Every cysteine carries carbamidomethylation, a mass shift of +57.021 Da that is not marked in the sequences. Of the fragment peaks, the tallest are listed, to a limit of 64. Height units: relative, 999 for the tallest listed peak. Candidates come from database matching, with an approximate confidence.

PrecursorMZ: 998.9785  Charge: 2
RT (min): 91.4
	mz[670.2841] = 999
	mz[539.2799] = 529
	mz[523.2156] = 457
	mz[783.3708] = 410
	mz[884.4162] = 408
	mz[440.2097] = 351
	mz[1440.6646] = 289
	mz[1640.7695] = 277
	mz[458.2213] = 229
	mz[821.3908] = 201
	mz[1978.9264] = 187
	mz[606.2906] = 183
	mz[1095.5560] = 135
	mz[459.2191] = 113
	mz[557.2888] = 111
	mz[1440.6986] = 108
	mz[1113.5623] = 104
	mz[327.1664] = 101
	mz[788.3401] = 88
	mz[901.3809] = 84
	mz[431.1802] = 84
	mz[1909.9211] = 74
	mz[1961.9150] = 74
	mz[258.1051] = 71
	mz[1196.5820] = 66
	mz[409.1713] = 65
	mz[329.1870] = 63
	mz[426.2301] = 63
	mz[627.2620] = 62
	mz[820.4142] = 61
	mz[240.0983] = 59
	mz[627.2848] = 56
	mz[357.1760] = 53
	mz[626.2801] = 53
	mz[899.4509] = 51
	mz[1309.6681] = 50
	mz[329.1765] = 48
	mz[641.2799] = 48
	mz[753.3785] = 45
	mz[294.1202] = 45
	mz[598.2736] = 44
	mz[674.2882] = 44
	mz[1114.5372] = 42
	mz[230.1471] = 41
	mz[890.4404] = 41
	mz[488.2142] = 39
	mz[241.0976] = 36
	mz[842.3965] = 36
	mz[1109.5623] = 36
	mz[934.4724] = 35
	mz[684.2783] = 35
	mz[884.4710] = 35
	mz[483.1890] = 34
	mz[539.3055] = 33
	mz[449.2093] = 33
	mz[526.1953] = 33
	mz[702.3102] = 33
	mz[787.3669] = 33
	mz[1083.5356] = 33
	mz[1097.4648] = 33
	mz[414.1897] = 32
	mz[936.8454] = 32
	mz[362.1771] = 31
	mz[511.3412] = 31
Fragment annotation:
y3 +DM(ox)K	409.17
y4 +N	523.22
y5 +F	670.28
y6 +I	783.37
y7 +T	884.42
y12	1440.66
y14 +TV	1640.77
b3 +(ac)-ASG	258.11
b4 +V	357.18
b5 +T	458.22
b6 +V	557.29
b9 +DDN	901.38
y2-CH4SO	230.15
y4-CH4SO	459.22
y7-CH4SO	820.41
b3-H2O	240.10
b5-H2O	440.21
b6-H2O	539.28
b12-H2O	1196.58
b13-H2O	1309.67
Ranked matches: {"(ac)-ASGVTVDDNVLTIFNDM(ox)K": 0.99}
Modifications: acetylation on the N-terminus and oxidation on M17
Formula: C85H137N21O32S
Theoretical neutral mass: 1995.9459 Da
Mass error: -1.7 ppm
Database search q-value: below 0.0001
Measured neutral mass: 1995.942 Da

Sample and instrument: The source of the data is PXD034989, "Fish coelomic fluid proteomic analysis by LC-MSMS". The study characterises the proteome of rainbow trout coelomic fluid and looks for proteins that explain why salmonid eggs stay viable after ovulation. Coelomic fluid from three salmonid species was compared with ovarian fluid from non-salmonid fishes. Rainbow trout coelomic fluid was also fractionated by gel filtration and anion exchange, and the fractions that preserved egg viability were analysed. Digested with trypsin. Instrument of acquisition: timsTOF Pro.